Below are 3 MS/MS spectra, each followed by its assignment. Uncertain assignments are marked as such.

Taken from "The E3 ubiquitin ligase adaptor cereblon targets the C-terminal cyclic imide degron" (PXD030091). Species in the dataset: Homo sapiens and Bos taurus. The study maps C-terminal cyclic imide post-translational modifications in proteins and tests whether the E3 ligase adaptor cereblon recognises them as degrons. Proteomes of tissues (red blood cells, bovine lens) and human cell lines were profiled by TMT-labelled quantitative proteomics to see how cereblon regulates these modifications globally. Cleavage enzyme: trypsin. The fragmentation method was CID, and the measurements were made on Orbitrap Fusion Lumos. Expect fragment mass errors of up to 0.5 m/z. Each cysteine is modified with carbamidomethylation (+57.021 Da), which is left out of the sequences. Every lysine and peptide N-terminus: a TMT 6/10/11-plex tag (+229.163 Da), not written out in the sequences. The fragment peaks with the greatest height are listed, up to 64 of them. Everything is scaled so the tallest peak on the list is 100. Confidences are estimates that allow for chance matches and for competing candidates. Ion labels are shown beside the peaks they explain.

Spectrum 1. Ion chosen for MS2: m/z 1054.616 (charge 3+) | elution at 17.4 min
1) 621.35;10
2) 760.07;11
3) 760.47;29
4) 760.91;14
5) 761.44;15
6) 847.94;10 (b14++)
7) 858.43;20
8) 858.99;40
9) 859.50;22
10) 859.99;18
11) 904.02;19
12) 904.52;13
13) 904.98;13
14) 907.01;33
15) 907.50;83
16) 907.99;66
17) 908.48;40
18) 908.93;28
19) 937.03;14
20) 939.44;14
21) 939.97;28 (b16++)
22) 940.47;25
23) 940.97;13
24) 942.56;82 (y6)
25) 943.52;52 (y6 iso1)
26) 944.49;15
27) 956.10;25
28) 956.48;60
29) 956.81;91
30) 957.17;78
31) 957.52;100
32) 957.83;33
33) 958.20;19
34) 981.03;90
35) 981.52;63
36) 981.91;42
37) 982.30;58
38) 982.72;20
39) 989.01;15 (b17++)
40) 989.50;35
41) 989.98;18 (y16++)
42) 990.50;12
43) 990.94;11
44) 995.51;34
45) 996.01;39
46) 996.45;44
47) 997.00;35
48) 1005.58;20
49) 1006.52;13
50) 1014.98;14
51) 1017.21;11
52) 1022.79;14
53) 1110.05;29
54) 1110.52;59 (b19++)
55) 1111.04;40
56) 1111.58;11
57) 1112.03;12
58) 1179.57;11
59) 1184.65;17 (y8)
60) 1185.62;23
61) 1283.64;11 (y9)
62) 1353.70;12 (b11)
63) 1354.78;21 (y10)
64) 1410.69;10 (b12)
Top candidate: FGLAHLMALGLGPWLAVEIPDLIQK via the M+1 peak
Estimated confidence: uncertain, 60%
Lower-ranked matches: none of these, uncertain, 40%

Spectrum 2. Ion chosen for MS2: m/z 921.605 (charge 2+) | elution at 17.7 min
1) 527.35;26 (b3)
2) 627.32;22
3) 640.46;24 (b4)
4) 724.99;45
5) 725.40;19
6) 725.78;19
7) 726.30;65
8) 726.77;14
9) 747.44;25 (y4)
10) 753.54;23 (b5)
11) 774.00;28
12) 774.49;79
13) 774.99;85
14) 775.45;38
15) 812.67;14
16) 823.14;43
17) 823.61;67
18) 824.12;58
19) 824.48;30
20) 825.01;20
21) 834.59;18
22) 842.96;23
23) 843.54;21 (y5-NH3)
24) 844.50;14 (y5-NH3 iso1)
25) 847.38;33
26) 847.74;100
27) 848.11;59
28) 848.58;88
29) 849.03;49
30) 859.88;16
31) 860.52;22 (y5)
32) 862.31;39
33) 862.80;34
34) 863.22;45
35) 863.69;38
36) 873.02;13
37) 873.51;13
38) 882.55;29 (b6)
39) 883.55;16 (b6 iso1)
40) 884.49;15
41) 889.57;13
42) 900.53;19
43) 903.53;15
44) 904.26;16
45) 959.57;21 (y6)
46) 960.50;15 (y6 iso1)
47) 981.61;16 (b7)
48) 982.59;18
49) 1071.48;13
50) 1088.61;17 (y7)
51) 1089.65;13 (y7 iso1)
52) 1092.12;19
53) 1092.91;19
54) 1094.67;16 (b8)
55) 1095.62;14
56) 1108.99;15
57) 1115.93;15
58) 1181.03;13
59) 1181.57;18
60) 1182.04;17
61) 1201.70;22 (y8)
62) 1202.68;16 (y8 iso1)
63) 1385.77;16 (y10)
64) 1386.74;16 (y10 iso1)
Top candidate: LIALLEVLSQKR via the M+1 peak
Estimated confidence: probable, 90%
Lower-ranked matches: none
Chemical formula: C79[13C]8H155N19[15N]2O21
Monoisotopic mass: 1840.1915 Da
Share of listed intensity explained: 20%

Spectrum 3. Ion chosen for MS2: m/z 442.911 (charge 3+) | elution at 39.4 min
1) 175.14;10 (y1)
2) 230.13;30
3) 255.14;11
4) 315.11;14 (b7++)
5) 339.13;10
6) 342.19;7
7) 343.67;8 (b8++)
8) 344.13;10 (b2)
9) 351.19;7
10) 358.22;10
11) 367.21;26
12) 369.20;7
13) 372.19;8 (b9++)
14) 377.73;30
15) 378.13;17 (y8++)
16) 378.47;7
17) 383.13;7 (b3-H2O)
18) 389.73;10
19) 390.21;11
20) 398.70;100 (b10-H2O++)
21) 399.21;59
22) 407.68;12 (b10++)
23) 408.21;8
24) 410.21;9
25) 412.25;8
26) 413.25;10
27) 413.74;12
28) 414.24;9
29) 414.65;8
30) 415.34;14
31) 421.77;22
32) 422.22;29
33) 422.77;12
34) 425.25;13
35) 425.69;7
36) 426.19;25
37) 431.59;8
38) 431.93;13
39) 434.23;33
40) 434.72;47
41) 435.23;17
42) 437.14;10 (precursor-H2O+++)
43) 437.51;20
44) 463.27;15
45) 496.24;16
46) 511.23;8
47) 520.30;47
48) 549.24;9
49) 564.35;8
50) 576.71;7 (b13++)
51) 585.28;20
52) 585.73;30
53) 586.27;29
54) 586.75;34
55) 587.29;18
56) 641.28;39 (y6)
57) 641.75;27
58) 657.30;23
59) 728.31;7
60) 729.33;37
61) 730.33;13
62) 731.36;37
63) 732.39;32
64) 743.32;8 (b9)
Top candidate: GGGGGGGGGAPR[Dimethyl]GR
Estimated confidence: probable, 85%
Lower-ranked matches: none of these, outside chance, 15%
Chemical formula: C50[13C]4H92N21[15N]O17
Monoisotopic mass: 1325.7115 Da
Share of listed intensity explained: 21%